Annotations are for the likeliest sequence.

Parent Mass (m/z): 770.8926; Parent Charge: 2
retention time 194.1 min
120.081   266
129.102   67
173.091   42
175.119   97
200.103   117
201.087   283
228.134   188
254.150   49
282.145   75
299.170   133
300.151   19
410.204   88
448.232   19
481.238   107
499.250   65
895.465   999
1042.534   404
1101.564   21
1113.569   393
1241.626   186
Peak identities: 175.119 -> y1; 895.465 -> y7; 448.232 -> y7 2+; 1042.534 -> y8; 1113.569 -> y9; 1241.626 -> y10; 201.087 -> b2; 300.151 -> b3; 499.250 -> b5; 282.145 -> b3-H2O; 410.204 -> b4-H2O; 481.238 -> b5-H2O; 173.091 -> a2; 200.103 -> int. QA; 228.134 -> int. VQ; 299.170 -> int. AVQ; 120.081 -> imm(F)
Suggested sequence: EAVQAFPELYFAR (high, 99%)
Mods: none
Precursor mass error: -1.0 ppm
Backbone bonds with an ion: 6 of 12
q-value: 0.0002
From protein: OLD protein-like TOPRIM domain-containing protein (PP_3680, Q88GP0)
Location: 420-432
Taxon: Pseudomonas putida
Neutral mass: 1539.771 Da
Order not fixed by the main ion series: E1-A2, P7-A12

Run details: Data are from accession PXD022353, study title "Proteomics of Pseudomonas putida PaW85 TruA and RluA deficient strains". Taxonomy: Pseudomonas putida KT2440. Conditions of this sample: strain: PaW85 (KT2440 isogenic); material: whole cells; genotype: rluA deletion; medium: M9 glucose + casamino acids; time: mid-log phase. Digest: trypsin. Acquisition instrument: LTQ Orbitrap XL.